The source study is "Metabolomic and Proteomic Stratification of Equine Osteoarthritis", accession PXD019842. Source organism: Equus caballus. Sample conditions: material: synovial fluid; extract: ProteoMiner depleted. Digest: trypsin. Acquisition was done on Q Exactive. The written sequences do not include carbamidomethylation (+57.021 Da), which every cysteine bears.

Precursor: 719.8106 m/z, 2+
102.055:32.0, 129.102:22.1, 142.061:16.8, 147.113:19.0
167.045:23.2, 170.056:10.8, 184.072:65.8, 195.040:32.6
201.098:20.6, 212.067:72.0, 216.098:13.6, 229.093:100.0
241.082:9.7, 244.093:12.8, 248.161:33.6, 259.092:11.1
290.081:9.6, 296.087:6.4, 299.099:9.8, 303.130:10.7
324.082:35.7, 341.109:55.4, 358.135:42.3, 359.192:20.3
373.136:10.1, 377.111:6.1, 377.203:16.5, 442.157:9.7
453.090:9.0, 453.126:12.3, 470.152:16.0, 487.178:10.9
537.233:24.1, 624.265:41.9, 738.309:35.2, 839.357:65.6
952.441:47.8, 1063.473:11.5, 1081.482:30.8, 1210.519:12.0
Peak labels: {"147.113": "y1 +K", "248.161": "y2 +T", "377.203": "y3 +E", "537.233": "y4 +C", "624.265": "y5 +S", "738.309": "y6 +N", "839.357": "y7 +T", "952.441": "y8 +L", "1081.482": "y9 +E", "1210.519": "y10 +E", "229.093": "b2 +NN", "358.135": "b3 +E", "487.178": "b4 +E", "129.102": "y1-H2O", "359.192": "y3-H2O", "1063.473": "y9-H2O", "212.067": "b2-NH3", "341.109": "b3-NH3", "470.152": "b4-NH3", "201.098": "a2", "216.098": "internal TN", "241.082": "internal EE-H2O", "244.093": "internal NE", "259.092": "internal EE", "290.081": "internal CE", "303.130": "internal TNS", "373.136": "internal NEE", "377.111": "internal SCE", "102.055": "E immonium"}
Match: NNEELTNSCETK (prob. 99%)
Modifications: only the fixed ones; Calculated mass: 1437.6042 Da; Bonds covered: 10 of 11; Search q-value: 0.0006; Taxon: Equus caballus; Specificity: one end was not made by the enzyme